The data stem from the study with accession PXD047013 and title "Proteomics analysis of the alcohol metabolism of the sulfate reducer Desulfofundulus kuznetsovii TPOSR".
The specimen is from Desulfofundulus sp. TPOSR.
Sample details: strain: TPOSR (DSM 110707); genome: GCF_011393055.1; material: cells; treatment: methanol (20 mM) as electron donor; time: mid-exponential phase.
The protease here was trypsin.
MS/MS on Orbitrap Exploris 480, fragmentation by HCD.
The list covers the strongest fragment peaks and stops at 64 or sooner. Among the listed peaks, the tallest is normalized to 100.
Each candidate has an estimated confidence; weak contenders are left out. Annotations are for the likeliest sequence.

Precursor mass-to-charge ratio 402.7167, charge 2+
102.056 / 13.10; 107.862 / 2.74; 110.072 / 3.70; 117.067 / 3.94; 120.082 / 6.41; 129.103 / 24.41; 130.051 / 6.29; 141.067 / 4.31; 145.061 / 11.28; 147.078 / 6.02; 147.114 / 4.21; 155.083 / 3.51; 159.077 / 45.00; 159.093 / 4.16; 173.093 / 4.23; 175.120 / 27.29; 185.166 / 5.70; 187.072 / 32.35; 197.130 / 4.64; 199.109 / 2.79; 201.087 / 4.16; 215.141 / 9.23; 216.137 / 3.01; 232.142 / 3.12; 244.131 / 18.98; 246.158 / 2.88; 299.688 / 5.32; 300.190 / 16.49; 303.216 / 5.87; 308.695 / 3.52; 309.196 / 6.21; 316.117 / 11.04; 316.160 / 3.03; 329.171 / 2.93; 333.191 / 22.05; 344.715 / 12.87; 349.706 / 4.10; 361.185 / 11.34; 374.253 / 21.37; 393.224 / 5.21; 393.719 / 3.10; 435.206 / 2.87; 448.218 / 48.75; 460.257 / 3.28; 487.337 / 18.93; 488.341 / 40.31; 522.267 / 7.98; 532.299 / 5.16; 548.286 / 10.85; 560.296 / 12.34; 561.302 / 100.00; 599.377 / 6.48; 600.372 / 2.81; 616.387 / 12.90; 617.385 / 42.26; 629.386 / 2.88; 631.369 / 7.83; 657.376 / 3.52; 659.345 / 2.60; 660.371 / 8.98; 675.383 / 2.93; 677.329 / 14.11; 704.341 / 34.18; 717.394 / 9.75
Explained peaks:
a2: 117.067
b2: 145.061
y1: 175.120
a3: 216.137
b3: 244.131
y2: 246.158
y3-NH3: 316.160
y3: 333.191
y4: 448.218
y5: 561.302
y6: 660.371
y7: 717.394
Likeliest peptide: SGVLDSAR, probability 99%
Mods: none | Formula: C32H57N11O13 | Calculated mass: 803.4137 Da | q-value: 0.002 | Neutral mass: 803.419 Da | Order not fixed by the main ion series: none